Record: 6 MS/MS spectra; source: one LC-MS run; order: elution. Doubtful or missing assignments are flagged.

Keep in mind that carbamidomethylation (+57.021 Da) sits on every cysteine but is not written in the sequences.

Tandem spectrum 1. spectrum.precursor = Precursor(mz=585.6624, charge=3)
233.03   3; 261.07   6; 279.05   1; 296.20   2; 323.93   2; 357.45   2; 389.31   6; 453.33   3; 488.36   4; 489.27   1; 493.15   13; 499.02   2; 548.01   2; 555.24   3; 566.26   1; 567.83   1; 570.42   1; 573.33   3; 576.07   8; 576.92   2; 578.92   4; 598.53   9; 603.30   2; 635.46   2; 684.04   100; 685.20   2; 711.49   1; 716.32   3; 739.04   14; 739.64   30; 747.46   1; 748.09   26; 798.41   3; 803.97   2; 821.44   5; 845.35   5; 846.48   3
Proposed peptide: IFQPLPDQIDAEKIK [90%]
Fragment annotation:
261.07,b2
389.31,b3
493.15,y13-H2O^3
578.92,y10^2
635.46,y11^2
684.04,y12^2
739.04,y13-H2O^2
739.64,b13-H2O^2 or y13-NH3^2
748.09,y13^2
821.44,y14^2

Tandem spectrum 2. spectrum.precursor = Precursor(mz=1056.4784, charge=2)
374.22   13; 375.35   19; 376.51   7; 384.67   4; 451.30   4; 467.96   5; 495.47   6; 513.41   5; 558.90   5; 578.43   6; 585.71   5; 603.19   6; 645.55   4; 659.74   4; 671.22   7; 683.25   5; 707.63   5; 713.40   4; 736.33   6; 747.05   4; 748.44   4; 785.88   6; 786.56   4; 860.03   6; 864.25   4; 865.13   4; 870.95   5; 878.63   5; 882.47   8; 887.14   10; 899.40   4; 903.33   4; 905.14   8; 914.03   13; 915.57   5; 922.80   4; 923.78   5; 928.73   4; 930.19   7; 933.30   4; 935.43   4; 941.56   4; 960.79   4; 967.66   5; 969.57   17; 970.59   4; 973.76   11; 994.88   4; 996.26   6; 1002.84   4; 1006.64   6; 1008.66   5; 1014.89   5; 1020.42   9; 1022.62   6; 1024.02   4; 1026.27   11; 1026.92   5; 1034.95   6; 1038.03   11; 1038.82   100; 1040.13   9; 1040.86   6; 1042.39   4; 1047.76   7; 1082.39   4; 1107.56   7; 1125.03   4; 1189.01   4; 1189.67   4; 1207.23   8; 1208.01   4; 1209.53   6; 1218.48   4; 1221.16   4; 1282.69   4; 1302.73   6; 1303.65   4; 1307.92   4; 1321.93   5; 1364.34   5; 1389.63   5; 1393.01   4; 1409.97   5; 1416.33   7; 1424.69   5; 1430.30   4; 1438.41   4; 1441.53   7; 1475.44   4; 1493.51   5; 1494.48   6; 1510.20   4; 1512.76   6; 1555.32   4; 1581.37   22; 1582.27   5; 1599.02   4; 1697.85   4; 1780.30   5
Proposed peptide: GTLAAVSADSNGYSDTYTATF [75%]
Fragment annotation:
671.22,b8
887.14,y8-H2O
905.14,y8
1026.27,b12-H2O
1207.23,b13
1441.53,y13
1493.51,b16-NH3
1494.48,y14-H2O
1581.37,y15-H2O
1582.27,y15-H2O+i

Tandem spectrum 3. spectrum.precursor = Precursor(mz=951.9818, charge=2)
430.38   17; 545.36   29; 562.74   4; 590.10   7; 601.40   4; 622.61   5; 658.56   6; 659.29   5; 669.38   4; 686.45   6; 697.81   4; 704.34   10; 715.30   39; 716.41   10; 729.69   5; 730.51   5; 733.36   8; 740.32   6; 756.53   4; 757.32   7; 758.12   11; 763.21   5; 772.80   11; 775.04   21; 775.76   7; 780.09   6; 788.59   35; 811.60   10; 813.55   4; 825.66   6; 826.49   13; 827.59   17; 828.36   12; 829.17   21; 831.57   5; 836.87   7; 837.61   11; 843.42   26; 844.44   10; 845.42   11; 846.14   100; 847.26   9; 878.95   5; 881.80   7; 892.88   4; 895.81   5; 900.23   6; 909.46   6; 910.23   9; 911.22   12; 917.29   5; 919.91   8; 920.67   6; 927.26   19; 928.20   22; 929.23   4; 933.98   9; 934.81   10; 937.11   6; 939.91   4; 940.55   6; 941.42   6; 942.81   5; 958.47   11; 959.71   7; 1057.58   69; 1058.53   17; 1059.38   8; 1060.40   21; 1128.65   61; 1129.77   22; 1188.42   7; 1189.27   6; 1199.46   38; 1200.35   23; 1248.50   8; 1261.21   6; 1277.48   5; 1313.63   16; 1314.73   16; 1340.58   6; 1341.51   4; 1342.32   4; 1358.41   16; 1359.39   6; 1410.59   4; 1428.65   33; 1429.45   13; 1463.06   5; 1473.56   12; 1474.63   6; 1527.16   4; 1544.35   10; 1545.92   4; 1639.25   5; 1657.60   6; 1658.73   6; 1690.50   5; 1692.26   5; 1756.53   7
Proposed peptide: IVDM(ox)N(deam)NAAVDQGIDALVK [60%]; else IVDM(ox)NN(deam)AAVDQGIDALVK [35%]
Same sequence; the site is what is uncertain.
Fragment annotation for the leading candidate:
430.38,y4
545.36,y5
590.10,b5
704.34,b6
715.30,y7
716.41,y7+i
757.32,b7-H2O
758.12,b7-NH3
775.04,b7
788.59,y15^2
826.49,y8-NH3
829.17,b8-NH3
843.42,y8
844.44,y8+i
846.14,b8 or y16^2
927.26,b9-H2O
928.20,b9-NH3
929.23,b9-NH3+i
940.55,y9-H2O
941.42,y9-NH3
958.47,y9
1057.58,y10
1058.53,y10+i
1060.40,b10
1128.65,y11
1129.77,y11+i
1188.42,b11
1189.27,b11+i
1199.46,y12
1200.35,y12+i
1313.63,y13
1314.73,y13+i
1340.58,b13-H2O
1358.41,b13
1359.39,b13+i
1410.59,y14-H2O
1428.65,y14
1429.45,y14+i
1473.56,b14
1474.63,b14+i
1657.60,b16
1658.73,b16+i

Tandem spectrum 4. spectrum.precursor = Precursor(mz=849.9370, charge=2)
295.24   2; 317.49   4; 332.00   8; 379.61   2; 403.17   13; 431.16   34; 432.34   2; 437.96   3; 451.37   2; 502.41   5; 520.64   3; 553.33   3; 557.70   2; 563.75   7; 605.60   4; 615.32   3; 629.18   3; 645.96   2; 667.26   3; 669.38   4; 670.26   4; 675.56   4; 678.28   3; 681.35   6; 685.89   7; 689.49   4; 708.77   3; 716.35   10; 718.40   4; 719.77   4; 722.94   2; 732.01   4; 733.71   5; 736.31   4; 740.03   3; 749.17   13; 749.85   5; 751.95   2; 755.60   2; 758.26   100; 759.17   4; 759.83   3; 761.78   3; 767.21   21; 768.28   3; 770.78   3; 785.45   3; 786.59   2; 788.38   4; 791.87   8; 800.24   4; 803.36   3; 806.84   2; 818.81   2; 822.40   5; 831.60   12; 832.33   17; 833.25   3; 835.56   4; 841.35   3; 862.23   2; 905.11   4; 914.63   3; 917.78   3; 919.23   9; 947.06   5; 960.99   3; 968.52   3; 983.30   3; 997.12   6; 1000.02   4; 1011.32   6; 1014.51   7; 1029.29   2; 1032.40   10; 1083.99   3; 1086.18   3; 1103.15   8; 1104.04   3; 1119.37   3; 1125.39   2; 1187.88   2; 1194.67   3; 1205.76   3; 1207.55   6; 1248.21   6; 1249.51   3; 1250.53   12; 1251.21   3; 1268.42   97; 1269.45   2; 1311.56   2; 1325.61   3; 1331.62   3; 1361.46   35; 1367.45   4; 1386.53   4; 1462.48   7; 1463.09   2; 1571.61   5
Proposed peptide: FIAVPSTSGTASEITAF [99%]
Fragment annotation:
332.00,b3
403.17,a4
431.16,b4
432.34,b4+i
615.32,b6
667.26,y6
716.35,b7
803.36,b8
832.33,a9
983.30,y10
1014.51,b11-H2O
1032.40,b11
1119.37,b12
1250.53,y13-H2O
1268.42,y13
1269.45,y13+i
1361.46,b14
1367.45,y14
1462.48,b15

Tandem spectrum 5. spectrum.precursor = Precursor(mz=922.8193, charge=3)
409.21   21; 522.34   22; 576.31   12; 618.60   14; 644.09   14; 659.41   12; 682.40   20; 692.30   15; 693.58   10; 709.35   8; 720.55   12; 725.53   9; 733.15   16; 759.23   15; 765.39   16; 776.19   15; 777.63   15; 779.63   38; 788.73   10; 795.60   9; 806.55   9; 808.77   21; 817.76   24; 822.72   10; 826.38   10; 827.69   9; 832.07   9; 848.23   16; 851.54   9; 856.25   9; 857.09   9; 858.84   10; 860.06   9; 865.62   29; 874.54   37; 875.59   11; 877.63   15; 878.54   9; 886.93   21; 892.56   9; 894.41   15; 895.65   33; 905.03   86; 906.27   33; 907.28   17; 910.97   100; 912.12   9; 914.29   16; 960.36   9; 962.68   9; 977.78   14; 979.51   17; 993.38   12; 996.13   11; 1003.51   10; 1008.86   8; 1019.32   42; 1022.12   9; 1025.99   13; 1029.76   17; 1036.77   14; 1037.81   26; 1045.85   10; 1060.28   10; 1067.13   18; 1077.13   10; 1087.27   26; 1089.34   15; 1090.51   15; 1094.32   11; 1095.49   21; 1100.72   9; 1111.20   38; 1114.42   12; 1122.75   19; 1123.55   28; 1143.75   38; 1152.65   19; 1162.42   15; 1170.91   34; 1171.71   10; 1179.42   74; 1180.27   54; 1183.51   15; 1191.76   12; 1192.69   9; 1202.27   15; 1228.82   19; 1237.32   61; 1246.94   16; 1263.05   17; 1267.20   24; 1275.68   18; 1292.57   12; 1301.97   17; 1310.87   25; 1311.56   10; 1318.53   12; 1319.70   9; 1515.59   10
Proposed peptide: VLDQPTNHLDLESITAVNNGLIDFK [98%]
Fragment annotation:
409.21,y3
522.34,y4
692.30,y6
806.55,y7
874.54,b16^2
1019.32,y9
1179.42,b22^2
1237.32,b23^2
1310.87,b24^2

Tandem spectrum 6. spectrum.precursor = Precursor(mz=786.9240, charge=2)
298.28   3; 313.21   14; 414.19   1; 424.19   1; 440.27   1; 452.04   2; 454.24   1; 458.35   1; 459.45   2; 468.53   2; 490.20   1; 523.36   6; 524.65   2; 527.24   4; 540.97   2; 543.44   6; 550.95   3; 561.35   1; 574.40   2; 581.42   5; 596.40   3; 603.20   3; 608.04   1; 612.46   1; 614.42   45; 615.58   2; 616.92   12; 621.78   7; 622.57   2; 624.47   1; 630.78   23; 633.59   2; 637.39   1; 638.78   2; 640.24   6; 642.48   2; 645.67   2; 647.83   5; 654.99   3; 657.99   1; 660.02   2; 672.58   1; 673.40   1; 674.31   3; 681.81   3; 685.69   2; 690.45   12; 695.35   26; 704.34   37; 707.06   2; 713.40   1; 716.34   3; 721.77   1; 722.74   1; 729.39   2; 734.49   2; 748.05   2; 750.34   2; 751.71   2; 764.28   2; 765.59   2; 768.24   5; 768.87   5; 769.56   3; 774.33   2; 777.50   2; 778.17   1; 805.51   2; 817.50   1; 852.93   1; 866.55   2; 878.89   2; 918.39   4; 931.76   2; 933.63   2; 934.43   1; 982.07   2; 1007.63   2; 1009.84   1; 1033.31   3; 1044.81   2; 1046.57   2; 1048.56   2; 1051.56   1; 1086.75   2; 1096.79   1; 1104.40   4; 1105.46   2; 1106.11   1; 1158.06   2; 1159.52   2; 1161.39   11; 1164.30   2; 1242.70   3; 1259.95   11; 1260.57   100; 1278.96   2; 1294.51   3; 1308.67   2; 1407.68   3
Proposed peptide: LATQLDYIDKVFF [99%]
Fragment annotation:
313.21,y2
527.24,b5
630.78,b11^2
695.35,y11^2 or b12-H2O^2
704.34,b12^2
768.24,y6
805.51,b7
918.39,b8
1033.31,b9
1046.57,y8
1161.39,b10
1242.70,b11-H2O
1260.57,b11
1407.68,b12

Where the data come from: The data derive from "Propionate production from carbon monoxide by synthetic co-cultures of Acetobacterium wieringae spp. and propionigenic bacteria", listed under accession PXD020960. Species listed for the study: Acetobacterium wieringae and Anaerotignum neopropionicum DSM 3847. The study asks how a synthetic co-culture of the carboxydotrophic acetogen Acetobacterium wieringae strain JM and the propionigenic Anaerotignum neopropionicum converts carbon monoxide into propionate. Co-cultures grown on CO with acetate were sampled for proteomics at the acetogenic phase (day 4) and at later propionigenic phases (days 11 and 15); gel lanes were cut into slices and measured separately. The sample: strain: Acetobacterium wieringae strain JM + Anaerotignum neopropionicum DSM 3847; material: cell pellet; treatment: carbon monoxide with 20 mM acetate; medium: basal medium with 1 mM formate, 0.1 g/L yeast extract, 20 mM acetate, CO/N2/CO2 (50:30:20) headspace; time: day 4; extract: SDS lysate, in-gel trypsin digest; fraction: gel slice 1. Digestion: trypsin. Fragment spectra were generated by CID and measured on LTQ Orbitrap. Fragment masses are of low resolution, good to about 0.5 m/z.